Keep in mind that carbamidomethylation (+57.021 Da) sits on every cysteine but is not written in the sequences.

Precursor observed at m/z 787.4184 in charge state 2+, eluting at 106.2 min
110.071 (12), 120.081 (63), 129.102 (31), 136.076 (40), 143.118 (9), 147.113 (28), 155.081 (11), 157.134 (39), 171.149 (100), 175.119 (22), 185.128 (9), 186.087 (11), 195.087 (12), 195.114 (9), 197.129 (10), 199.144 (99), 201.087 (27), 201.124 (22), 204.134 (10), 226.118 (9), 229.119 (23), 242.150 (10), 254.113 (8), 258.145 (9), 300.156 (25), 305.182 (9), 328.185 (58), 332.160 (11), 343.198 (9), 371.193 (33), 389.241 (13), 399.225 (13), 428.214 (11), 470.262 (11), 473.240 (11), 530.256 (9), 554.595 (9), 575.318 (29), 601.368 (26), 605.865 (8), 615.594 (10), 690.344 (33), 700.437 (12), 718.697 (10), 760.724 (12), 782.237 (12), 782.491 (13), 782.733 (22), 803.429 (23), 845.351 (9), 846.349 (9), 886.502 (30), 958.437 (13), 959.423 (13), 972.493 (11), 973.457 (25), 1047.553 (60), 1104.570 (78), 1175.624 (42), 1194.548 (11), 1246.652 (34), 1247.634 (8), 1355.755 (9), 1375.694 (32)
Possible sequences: {"VVEAAGPFLDWLEK": "99%"}
PTMs: none | Chemical formula: C75H112N16O21 | Calculated mass: 1572.8188 Da | Intensity explained: 64% | Bonds covered: 10 of 13 | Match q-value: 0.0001 | Source protein: Eukaryotic translation initiation factor 5 (GL50803_0015538, A8B4T4) | Residues: 308-321 | Protein's organism: Giardia intestinalis | Residues whose order the peaks leave open: P7-F8, L12-E13
Fragment annotation: 120.081 [imm F], 129.102 [y1-H2O+], 147.113 [y1+], 155.081 [GP internal], 171.149 [a2+], 199.144 [b2+], 201.087 [EA internal], 201.124 [VE-CO internal], 226.118 [AGP internal], 229.119 [VE internal], 258.145 [y2-H2O+], 300.156 [VEA internal], 328.185 [b3+], 371.193 [VEAA internal], 389.241 [y3+], 399.225 [b4+], 470.262 [b5+], 473.240 [PFLD internal], 575.318 [y4+], 690.344 [y5+], 803.429 [y6+], 1047.553 [y8+], 1104.570 [y9+], 1175.624 [y10+], 1246.652 [y11+], 1375.694 [y12+]

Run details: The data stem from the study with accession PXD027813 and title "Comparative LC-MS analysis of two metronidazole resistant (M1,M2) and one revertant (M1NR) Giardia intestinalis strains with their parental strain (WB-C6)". Derived from Giardia lamblia ATCC 50803. The sample: material: trophozoite cells; medium: TYI-S-33; strain: WB-C6; genotype: parental, metronidazole sensitive. Protein cleavage by trypsin. Precursors were fragmented using HCD; instrument: Q Exactive Plus.